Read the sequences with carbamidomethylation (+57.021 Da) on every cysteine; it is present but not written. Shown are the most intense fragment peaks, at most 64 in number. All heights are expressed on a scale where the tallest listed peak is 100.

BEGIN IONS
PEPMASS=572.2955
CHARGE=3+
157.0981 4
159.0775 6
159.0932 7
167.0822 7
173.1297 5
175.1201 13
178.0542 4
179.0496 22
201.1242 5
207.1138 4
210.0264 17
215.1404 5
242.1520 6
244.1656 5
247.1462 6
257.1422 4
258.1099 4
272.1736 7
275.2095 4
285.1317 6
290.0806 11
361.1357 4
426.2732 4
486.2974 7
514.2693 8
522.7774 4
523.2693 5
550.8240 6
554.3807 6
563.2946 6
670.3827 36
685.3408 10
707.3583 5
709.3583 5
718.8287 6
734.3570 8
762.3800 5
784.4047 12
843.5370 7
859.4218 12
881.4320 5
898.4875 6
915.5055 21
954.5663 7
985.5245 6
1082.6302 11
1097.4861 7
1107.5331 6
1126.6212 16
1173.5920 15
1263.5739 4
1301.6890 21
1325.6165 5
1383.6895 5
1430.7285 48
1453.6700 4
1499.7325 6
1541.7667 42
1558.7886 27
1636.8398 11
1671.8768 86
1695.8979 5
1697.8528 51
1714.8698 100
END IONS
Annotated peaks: 175.1201 -> y1, 915.5055 -> y7, 522.7774 -> y8++, 1173.5920 -> y9, 1301.6890 -> y10, 1430.7285 -> y11, 1558.7886 -> y12, 157.0981 -> b1, 784.4047 -> y6-H2O, 514.2693 -> y8-NH3++, 707.3583 -> y11-NH3++, 1541.7667 -> y12-NH3, 762.3800 -> b12-NH3++, 1714.8698 -> parent
Rank 1: (carb)-LQEKEELRELNDR
P(correct): 85%
Other candidates: something else, 15%
Modified residues: carbamylation on the N-terminus
Formula: C70H119N23O27
Theoretical neutral mass: 1713.8646 Da
Error: +0.1 ppm
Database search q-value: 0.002
Neutral mass: 1713.865 Da
Order taken from the database: L7-D12

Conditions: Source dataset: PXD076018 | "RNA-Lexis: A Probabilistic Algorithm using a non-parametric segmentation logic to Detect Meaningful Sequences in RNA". Derived from Homo sapiens. The study presents a statistical segmentation method to find variable-length functional sequence motifs in long non-coding RNAs. Mass spectrometry was used to identify proteins bound in RNA pull-down assays with GC-rich motifs of the lncRNA SNHG14. Six pull-down samples were run. The protein sample was treated with trypsin for digestion. Measurements were performed with Orbitrap Exploris 480 as the instrument. Where isotope peaks gave a fragment's charge, it was converted to its singly charged m/z.